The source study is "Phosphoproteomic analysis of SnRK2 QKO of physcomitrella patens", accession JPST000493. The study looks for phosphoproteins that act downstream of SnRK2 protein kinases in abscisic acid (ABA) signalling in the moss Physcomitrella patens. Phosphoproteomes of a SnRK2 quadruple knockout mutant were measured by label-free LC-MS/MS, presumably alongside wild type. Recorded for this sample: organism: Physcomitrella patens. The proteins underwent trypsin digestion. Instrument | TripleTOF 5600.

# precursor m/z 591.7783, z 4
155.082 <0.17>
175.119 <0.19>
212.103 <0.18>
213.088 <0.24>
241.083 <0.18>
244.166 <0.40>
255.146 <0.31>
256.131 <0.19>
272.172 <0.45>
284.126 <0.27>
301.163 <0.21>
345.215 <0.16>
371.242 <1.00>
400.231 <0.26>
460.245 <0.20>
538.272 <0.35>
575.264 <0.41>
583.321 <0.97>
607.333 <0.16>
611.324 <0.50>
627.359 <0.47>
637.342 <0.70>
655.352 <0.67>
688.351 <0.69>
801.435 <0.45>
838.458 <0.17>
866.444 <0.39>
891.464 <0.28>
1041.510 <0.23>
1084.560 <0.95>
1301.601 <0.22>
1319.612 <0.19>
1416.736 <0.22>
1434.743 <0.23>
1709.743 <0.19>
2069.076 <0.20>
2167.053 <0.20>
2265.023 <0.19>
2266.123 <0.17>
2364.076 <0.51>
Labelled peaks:
- y1, 175.119
- y2, 272.172
- y3, 371.242
- y5, 583.321
- y15, 1709.743
- y21, 2265.023
- b4, 400.231
- b7, 655.352
- b10, 866.444
- y2-NH3, 255.146
- y8-H3PO4, 891.464
- y11-H3PO4, 1301.601
- y21-H3PO4, 2167.053
- b7-H2O, 637.342
- a7, 627.359
- a10, 838.458
- precursor, 2364.076
- int. PG, 155.082
- int. PGG, 212.103
- int. PD, 213.088
- int. PGT, 256.131
- int. GSR, 301.163
Peptide call: VGSRPGTPGGVS(ph)SRPQT(ph)PDVPR (prob. 0.30) or VGSRPGTPGGVSS(ph)RPQT(ph)PDVPR (prob. 0.30) or VGSRPGT(ph)PGGVSSRPQT(ph)PDVPR (prob. 0.20)
Too few site-determining ions to place the modification firmly.
Observed mass: 2363.084 Da